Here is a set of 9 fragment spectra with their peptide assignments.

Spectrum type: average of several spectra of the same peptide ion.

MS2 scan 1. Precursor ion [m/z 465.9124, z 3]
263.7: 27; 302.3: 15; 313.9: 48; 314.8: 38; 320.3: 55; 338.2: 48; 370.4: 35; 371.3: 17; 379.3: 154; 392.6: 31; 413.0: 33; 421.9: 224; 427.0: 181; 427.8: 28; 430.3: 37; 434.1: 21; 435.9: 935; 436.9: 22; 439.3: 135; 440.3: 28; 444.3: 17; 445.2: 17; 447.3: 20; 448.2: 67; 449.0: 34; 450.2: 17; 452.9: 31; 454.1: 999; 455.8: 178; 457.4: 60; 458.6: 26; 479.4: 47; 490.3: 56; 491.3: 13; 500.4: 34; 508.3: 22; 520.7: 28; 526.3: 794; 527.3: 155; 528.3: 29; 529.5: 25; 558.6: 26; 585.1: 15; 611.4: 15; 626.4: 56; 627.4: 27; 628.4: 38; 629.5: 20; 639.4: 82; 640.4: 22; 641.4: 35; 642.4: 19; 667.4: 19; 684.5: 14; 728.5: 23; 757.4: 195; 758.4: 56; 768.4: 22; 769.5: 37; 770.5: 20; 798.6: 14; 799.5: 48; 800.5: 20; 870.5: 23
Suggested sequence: TRLEQEISTYR
Chance of being right: 99%
Intensity explained: 53%
Fragment assignments:
y2: 338.2
b6^2: 379.3
b7-H2O^2: 427.0
b7^2: 435.9
y3: 439.3
y3 M+1: 440.3
b8^2: 479.4
b4: 500.4
y4-H2O: 508.3
y4: 526.3
y4 M+1: 527.3
b5: 628.4
b5 M+1: 629.5
y5: 639.4
y5 M+1: 640.4
b6: 757.4
b6 M+1: 758.4
y6: 768.4
b7: 870.5

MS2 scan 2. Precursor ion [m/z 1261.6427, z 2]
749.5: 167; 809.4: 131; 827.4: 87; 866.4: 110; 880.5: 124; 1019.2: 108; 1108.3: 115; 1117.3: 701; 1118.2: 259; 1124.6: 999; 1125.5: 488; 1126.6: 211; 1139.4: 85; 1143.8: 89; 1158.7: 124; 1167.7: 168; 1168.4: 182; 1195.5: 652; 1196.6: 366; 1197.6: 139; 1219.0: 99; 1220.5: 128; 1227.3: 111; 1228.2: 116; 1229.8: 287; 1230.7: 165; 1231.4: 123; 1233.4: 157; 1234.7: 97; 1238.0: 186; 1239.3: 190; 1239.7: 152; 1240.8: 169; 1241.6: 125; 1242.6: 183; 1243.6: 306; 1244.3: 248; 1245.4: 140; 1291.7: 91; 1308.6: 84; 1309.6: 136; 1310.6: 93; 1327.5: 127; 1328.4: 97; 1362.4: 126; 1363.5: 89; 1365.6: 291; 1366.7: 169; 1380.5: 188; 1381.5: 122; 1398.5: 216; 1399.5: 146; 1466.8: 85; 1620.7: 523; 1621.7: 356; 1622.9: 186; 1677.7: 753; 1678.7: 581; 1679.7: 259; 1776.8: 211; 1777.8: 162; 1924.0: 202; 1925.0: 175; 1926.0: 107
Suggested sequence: STTPVIM(+15.99)VGPGTGIAPFMGFIQER
Chance of being right: 99%
Intensity explained: 58%
Fragment assignments:
b8-H2O: 827.4
y19^2: 1019.2
y21^2: 1117.3
y9: 1124.6
y9 M+1: 1125.5
b12-H2O: 1139.4
y22^2: 1167.7
y10: 1195.5
y10 M+1: 1196.6
y11: 1308.6
b14-H2O: 1309.6
b14-H2O M+1: 1310.6
b14: 1327.5
b14 M+1: 1328.4
y12: 1365.6
y12 M+1: 1366.7
b15: 1398.5
b15 M+1: 1399.5
y13: 1466.8
y15: 1620.7
y15 M+1: 1621.7
y16: 1677.7
y16 M+1: 1678.7
y17: 1776.8
y17 M+1: 1777.8
y18: 1924.0
y18 M+1: 1925.0

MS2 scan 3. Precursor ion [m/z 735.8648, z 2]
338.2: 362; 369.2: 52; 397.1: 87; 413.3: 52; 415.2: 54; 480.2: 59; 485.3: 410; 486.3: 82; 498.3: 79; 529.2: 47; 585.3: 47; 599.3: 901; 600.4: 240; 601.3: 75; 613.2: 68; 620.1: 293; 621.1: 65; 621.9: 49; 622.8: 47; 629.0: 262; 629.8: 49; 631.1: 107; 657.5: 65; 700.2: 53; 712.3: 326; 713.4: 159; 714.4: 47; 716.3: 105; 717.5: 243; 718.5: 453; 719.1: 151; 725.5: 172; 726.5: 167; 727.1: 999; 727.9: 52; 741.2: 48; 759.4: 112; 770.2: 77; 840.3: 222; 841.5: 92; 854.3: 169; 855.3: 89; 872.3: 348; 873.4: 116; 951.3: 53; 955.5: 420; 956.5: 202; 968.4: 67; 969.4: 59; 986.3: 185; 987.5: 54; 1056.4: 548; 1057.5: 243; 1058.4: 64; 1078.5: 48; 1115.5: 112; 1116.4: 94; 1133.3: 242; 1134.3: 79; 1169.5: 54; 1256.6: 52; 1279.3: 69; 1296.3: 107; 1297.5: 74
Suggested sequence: VDSLTDQINFYR
Chance of being right: 99%
Intensity explained: 72%
Fragment assignments:
y2: 338.2
b4-H2O: 397.1
b4: 415.2
y3: 485.3
y3 M+1: 486.3
b5-H2O: 498.3
y9^2: 585.3
y4: 599.3
y4 M+1: 600.4
b6-H2O: 613.2
y10^2: 629.0
b6: 631.1
y5: 712.3
y5 M+1: 713.4
parent-H2O^2: 727.1
b7-H2O: 741.2
b7: 759.4
y6: 840.3
b8-H2O: 854.3
b8: 872.3
b8 M+1: 873.4
y7: 955.5
y7 M+1: 956.5
b9-H2O: 968.4
b9: 986.3
y8: 1056.4
y8 M+1: 1057.5
b10-H2O: 1115.5
b10: 1133.3
b10 M+1: 1134.3
y9: 1169.5
y10: 1256.6
b11: 1296.3
b11 M+1: 1297.5

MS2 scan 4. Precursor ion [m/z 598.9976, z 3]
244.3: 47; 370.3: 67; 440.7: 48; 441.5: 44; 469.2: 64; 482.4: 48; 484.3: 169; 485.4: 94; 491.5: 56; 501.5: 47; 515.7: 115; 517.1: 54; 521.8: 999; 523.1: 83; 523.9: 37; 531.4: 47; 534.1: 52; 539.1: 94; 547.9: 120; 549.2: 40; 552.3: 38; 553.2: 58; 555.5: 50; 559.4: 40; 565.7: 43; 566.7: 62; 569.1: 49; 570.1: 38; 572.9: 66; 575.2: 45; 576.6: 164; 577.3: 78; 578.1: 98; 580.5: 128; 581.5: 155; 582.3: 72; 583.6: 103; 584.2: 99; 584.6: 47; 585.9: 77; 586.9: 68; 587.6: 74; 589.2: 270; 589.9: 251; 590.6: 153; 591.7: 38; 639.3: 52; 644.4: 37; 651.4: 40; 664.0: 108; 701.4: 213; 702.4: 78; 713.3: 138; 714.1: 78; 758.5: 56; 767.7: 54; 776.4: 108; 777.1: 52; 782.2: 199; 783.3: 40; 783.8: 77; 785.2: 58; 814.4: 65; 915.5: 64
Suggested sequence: TMHVSKPVTITVQEPK
Chance of being right: 99%
Intensity explained: 37%
Fragment assignments:
y2: 244.3
b3: 370.3
b4: 469.2
y4-NH3: 484.3
y14^3: 521.8
y12^2: 664.0
y6: 701.4
y6 M+1: 702.4
y13^2: 713.3
b14^2: 776.4
y14^2: 782.2
y7: 814.4
y8: 915.5

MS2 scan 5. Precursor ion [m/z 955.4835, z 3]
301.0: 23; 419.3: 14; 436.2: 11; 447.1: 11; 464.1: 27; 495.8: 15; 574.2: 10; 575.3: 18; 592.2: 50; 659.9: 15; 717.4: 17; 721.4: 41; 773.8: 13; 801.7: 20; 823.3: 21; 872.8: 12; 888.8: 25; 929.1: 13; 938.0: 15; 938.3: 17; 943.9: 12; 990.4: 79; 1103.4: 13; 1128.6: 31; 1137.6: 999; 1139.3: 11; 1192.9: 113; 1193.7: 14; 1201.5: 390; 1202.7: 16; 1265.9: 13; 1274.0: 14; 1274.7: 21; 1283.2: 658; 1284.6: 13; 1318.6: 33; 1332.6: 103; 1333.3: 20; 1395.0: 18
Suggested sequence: SNVYQPTEMAVVLNGGTIPTAPPSHAGR
Chance of being right: 90%
Intensity explained: 30%
Fragment assignments:
b3: 301.0
b4: 464.1
b5: 592.2
y7: 721.4
y17^2: 823.3
y10: 990.4
y24-NH3^2: 1192.9
y24^2: 1201.5
y14: 1318.6
y26^2: 1332.6

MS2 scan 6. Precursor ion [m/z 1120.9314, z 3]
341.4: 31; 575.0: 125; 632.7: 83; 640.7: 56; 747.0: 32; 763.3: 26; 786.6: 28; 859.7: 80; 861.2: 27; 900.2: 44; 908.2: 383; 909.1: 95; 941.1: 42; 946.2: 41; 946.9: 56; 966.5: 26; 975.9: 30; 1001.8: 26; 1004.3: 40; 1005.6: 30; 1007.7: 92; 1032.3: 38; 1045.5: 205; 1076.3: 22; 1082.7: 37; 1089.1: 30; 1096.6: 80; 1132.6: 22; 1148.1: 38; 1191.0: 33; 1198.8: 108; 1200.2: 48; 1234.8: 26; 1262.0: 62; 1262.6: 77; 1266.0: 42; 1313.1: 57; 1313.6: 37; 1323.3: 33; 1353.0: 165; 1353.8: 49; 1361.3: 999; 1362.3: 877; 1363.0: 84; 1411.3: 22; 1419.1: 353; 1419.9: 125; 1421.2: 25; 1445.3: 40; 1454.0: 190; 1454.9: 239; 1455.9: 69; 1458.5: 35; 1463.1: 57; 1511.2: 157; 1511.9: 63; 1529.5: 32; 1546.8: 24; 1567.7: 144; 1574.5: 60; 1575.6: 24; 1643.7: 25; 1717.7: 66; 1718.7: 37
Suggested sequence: VQLLADPTGAFGKETDLLLDDSLVSLFGNRR
Chance of being right: 90%
Intensity explained: 46%
Fragment assignments:
b3: 341.4
y10^2: 575.0
y11^2: 632.7
y15^2: 859.7
y25^3 or y16-H2O^2: 908.2
b10: 966.5
y28^3: 1007.7
y18^2: 1032.3
y29^3: 1045.5
y25^2: 1361.3
y26^2: 1419.1
y27^2: 1454.0
y28^2: 1511.2
y29^2: 1567.7
b16: 1643.7

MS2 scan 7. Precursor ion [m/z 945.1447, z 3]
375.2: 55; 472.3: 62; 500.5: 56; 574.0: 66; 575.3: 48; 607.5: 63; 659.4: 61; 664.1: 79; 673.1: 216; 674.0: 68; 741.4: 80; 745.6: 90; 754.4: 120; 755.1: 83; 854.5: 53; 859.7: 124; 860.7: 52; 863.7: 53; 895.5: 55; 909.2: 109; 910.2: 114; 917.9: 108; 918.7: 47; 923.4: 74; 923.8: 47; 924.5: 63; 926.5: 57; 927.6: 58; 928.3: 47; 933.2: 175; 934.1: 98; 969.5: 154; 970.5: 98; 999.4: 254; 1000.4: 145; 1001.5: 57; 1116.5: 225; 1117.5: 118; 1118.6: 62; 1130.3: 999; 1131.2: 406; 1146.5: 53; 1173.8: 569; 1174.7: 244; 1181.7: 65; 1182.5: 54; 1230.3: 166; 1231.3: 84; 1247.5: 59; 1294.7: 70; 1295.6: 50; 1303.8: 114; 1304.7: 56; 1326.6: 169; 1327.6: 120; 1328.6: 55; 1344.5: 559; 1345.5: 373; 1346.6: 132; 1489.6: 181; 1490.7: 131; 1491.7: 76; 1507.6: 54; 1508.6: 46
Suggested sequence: RAEDGIVLDFPLYPTFPQDFHEVK
Chance of being right: 99%
Intensity explained: 44%
Fragment assignments:
y3: 375.2
y5: 659.4
b7: 741.4
y12^2: 754.4
b8: 854.5
y14^2: 859.7
b16^2: 917.9
y15^2: 933.2
b9: 969.5
b9 M+1: 970.5
y8: 999.4
y8 M+1: 1000.4
b10: 1116.5
b10 M+1: 1117.5
y9: 1146.5
y20^2: 1181.7
b21^2 or y21-H2O^2: 1230.3
y10: 1247.5
y22^2: 1303.8
b12: 1326.6
b12 M+1: 1327.6
y11: 1344.5
y11 M+1: 1345.5
b13 or y12-H2O: 1489.6
y12: 1507.6
y12 M+1: 1508.6

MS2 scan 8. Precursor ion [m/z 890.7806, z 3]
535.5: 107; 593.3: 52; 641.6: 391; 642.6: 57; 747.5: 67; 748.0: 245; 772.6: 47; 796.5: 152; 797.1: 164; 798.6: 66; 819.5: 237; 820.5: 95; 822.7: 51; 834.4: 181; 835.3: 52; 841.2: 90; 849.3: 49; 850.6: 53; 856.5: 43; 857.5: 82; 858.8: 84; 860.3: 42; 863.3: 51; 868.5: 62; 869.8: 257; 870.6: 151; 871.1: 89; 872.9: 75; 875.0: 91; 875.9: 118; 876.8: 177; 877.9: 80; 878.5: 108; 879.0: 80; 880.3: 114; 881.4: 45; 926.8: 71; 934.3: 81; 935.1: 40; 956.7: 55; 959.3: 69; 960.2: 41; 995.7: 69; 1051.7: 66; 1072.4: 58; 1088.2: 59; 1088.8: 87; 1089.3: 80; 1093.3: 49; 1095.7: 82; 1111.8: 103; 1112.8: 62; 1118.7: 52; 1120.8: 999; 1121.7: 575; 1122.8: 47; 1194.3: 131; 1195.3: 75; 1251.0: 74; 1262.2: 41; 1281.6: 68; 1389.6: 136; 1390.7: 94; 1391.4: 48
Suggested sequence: VALFPYLSVHM(+15.99)DPDIHPEPTTFK
Chance of being right: 99%
Intensity explained: 40%
Fragment assignments:
y9^2: 535.5
y5: 593.3
y11^2: 641.6
y13^2: 772.6
y20^3: 796.5
y7: 819.5
y7 M+1: 820.5
y21^3: 834.4
y14^2: 841.2
y16^2: 934.3
b19^2: 1088.2
y19^2: 1120.8
y20^2: 1194.3
y11: 1281.6
b12: 1389.6
b12 M+1: 1390.7

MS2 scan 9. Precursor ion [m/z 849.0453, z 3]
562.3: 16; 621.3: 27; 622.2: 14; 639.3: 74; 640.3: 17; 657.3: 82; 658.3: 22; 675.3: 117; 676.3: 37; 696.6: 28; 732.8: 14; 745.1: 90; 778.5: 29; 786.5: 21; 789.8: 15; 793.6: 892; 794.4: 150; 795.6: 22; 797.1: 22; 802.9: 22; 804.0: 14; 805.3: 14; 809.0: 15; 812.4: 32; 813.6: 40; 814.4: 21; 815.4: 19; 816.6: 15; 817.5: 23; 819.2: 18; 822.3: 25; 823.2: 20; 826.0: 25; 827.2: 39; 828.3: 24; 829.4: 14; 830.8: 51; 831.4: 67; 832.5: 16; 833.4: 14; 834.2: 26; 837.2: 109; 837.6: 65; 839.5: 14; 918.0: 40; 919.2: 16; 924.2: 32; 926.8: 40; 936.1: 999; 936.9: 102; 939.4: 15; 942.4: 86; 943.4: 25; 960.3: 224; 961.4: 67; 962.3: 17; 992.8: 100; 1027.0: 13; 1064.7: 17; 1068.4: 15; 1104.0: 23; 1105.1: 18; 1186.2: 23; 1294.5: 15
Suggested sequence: SSGADGSLPSTPPPPEEEDDELYR
Chance of being right: 90%
Intensity explained: 63%
Fragment assignments:
b8-H2O: 657.3
b8-H2O M+1: 658.3
b8: 675.3
b8 M+1: 676.3
y12^2: 745.1
y13^2: 793.6
y16^2: 936.1
b11-H2O: 942.4
b11-H2O M+1: 943.4
b11: 960.3
b11 M+1: 961.4
y17^2: 992.8

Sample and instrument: This one is from Rattus norvegicus. MS2 fragmentation method: CID. MS2 resolution: low (0.5 m/z tolerance).